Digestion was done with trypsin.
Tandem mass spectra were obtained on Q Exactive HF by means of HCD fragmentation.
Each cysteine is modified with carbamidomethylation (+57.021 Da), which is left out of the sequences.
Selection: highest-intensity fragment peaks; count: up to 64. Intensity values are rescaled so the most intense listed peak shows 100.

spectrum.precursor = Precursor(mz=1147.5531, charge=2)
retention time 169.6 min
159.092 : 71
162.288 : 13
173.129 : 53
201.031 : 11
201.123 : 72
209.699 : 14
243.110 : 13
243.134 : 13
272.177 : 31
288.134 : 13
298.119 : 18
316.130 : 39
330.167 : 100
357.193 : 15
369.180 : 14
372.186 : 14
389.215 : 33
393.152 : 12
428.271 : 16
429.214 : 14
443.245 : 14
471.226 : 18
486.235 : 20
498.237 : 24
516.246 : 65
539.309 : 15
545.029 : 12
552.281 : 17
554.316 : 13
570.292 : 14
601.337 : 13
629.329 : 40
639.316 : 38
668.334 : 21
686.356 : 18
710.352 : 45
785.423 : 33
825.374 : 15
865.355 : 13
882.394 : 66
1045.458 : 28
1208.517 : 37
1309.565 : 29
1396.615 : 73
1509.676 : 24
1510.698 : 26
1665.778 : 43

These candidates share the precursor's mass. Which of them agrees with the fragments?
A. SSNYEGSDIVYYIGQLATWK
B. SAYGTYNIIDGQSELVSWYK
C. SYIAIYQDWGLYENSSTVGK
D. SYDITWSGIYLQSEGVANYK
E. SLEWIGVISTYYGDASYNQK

The answer is E. Tally of matched b and y ions: 1 for A, 0 for B, 0 for C, 0 for D and 18 for E.

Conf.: 99%
Peak labels: imm W (159.09), a2 (173.13), b2 (201.12), NQ internal (243.11), LE internal (243.13), EW-28 internal (288.13), EW-18 internal (298.12), EW internal (316.13), b3 (330.17), WIG internal (357.19), y3-17 (372.19), y3 (389.22), LEW internal (429.21), EWIG internal (486.24), b4-18 (498.24), b4 (516.25), y4 (552.28), a5 (601.34), b5 (629.33), y5 (639.32), b6-18 (668.33), b6 (686.36), y6 (710.35), b7 (785.42), y7 (825.37), y8-17 (865.36), y8 (882.39), y9 (1045.46), y10 (1208.52), y11 (1309.57), y12 (1396.62), y13 (1509.68), y15 (1665.78)